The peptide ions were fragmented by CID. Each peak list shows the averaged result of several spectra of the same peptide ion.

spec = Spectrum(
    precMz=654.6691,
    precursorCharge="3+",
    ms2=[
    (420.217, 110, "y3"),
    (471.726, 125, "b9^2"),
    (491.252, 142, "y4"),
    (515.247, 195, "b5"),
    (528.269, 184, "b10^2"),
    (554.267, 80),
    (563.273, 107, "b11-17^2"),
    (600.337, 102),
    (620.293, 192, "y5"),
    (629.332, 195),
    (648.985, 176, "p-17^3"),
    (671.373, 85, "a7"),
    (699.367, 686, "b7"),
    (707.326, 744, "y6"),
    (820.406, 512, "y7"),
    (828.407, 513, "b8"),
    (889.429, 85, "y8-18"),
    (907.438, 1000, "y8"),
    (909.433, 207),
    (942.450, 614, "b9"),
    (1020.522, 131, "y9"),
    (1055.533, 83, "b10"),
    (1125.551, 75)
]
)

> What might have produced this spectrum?
RVSDGLAENLSLSEAWSK - 0.99

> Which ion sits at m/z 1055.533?
The signal at m/z 1055.533 is annotated b10: the first 10 residues (RVSDGLAENL), charge 1+.

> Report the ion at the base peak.
Assignment for m/z 907.438: y8, i.e. the last 8 residues (SLSEAWSK), charge 1+.